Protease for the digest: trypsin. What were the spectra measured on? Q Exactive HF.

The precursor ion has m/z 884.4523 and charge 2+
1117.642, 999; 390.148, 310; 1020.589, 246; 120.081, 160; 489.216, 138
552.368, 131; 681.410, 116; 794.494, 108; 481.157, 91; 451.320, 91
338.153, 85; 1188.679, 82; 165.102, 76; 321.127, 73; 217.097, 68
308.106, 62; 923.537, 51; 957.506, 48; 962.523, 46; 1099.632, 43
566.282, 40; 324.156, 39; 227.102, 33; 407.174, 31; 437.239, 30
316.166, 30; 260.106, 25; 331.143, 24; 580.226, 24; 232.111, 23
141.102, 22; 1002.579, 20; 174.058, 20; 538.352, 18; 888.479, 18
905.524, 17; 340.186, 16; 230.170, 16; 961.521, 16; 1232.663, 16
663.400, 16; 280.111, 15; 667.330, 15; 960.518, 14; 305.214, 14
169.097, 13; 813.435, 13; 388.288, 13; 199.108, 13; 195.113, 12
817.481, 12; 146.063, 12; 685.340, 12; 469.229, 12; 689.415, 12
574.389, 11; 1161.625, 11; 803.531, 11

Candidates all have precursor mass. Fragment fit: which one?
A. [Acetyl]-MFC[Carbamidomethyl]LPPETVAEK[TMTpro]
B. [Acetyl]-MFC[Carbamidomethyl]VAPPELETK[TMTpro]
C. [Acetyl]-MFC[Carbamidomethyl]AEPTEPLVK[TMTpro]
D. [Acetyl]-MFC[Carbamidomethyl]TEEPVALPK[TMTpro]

Answer: B
Ion types: b and y; matched: 4 for A, 12 for B, 4 for C and 4 for D.

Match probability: 0.99
Matched peaks: 451.320 (y1), 552.368 (y2), 681.410 (y3), 794.494 (y4), 923.537 (y5), 1020.589 (y6), 1117.642 (y7), 1188.679 (y8), 174.058 (b1), 321.127 (b2), 481.157 (b3), 580.226 (b4), 663.400 (y3-H2O), 905.524 (y5-H2O), 1002.579 (y6-H2O), 1099.632 (y7-H2O), 146.063 (a1), 141.102 (int(AP-CO)), 169.097 (int(AP)), 195.113 (int(PP)), 199.108 (int(PE-CO)), 227.102 (int(PE)), 232.111 (int(C[Carbamidomethyl]V-CO)), 260.106 (int(C[Carbamidomethyl]V)), 280.111 (int(FC[Carbamidomethyl]-CO)), 308.106 (int(FC[Carbamidomethyl])), 324.156 (int(PPE)), 331.143 (int(C[Carbamidomethyl]VA)), 340.186 (int(PEL)), 407.174 (int(FC[Carbamidomethyl]V)), 437.239 (int(PPEL)), 469.229 (int(PELE)), 566.282 (int(PPELE)), 667.330 (int(PPELET)), 120.081 (F immonium), 305.214 (tag ion)